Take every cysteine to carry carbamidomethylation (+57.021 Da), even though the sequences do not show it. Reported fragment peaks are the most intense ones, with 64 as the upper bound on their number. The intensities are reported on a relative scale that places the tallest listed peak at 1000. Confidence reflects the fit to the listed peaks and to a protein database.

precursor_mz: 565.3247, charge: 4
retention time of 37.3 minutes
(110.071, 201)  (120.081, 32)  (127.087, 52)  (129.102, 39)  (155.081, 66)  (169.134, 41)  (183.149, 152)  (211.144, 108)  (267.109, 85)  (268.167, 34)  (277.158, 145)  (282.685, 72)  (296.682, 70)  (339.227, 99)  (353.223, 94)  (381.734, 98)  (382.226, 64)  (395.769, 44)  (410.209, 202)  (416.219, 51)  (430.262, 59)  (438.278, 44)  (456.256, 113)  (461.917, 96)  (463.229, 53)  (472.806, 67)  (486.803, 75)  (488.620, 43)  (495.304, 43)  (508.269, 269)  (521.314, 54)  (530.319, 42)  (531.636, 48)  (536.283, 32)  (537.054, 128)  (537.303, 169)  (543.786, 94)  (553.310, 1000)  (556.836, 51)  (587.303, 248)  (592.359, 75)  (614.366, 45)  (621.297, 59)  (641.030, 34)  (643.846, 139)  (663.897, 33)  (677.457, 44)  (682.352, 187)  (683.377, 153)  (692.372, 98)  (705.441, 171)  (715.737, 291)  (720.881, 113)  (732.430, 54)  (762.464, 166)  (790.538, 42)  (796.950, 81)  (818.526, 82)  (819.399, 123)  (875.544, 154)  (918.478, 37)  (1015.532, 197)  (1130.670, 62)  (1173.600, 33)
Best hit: LPQRPLLGPLSAPVHEPPSPR
P(correct): 99%
Mods: none
Backbone bonds with an ion: 16 of 20
Observed mass: 2257.270 Da
Peak identities: 553.310 y5 | 715.737 y20 3+ | 508.269 y9 2+ | 587.303 y11 2+ | 410.209 y7 2+ | 110.071 immonium H | 1015.532 y9 | 682.352 y6 | 705.441 b6 | 537.303 y20 4+ iso1 | 875.544 b8 | 183.149 a2 | 277.158 y5 2+ | 643.846 y12 2+ | 537.054 y20 4+ | 456.256 y4 | 720.881 y14 2+ | 211.144 b2 | 692.372 y13 2+ | 461.917 y13 3+ | 353.223 b6 2+ | 543.786 y10 2+ | 267.109 internal-HE | 818.526 b7 | 592.359 b5 | 486.803 b9 2+ | 296.682 b5 2+ | 155.081 internal-GP | 463.229 internal-PVHE | 127.087 internal-GP-CO | 438.278 b8 2+ | 495.304 b4 | 918.478 y8 | 268.167 internal-LGP | 1173.600 y11 | 536.283 y5-NH3

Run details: The sample: run type: standard. Ions fragmented via HCD. Origin: chemical peptide synthesis.